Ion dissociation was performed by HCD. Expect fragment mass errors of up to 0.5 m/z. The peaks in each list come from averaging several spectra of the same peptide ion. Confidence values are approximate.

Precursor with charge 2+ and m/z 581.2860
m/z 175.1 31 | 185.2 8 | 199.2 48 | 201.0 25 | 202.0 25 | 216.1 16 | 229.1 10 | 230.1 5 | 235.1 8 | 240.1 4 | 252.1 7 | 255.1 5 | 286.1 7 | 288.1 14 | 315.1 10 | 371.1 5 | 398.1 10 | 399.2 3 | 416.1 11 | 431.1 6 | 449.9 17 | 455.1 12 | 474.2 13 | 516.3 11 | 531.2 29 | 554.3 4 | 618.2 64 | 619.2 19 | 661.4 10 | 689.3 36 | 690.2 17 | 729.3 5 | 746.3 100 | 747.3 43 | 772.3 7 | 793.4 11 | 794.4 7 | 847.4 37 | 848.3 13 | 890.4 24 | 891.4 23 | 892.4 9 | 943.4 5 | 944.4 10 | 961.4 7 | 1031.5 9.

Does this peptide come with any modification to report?
Yes, modified as follows: acetylation on the N-terminus.

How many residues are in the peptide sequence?
Residue count: 11.

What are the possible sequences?
[Acetyl]-ASNTGASGWLR (99%)

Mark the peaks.
175.1	y1+
201.0	b2+
288.1	y2+
315.1	b3+
398.1	b4-H2O+
416.1	b4+
455.1	b5-H2O+
474.2	y3+
531.2	y4+
618.2	y5+
619.2	y5+ isotope
689.3	y6+
690.2	y6+ isotope
729.3	y7-NH3+
746.3	y7+
747.3	y7+ isotope
847.4	y8+
848.3	y8+ isotope
943.4	y9-H2O+
944.4	y9-NH3+
961.4	y9+
1031.5	y10-NH3+